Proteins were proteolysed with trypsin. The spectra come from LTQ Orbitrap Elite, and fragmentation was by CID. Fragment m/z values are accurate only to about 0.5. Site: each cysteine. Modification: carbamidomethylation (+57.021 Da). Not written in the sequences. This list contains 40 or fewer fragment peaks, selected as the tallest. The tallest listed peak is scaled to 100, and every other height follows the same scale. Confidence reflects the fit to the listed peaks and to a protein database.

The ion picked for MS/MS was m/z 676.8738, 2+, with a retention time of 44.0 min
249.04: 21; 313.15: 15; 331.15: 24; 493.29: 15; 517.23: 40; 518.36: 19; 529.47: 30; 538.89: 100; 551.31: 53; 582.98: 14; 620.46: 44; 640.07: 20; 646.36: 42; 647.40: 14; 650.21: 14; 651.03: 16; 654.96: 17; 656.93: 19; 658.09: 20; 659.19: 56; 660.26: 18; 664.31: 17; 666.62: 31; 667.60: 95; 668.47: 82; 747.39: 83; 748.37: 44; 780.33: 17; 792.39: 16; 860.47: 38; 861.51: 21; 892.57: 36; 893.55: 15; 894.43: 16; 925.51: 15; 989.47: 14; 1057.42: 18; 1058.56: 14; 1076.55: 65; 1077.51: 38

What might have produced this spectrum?
LYSELTETLRK
Confidence: 99%

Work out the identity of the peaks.
517.23 y4 | 646.36 y5 | 747.39 y6 | 860.47 y7 | 989.47 y8 | 1076.55 y9 | 538.89 y9 2+ | 620.46 y10 2+ | 493.29 b4 | 249.04 a2 | 667.60 precursor-H2O 2+ | 647.40 y5 isotope | 748.37 y6 isotope | 861.51 y7 isotope | 1077.51 y9 isotope

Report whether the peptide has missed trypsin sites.
Yes, 1: after R10.

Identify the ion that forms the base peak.
m/z 538.89 is identified as y9 2+, representing the last 9 residues (SELTETLRK), charge 2+.

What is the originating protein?
Methylcytosine dioxygenase TET2 (TET2, Q6N021), residues 1244 to 1254.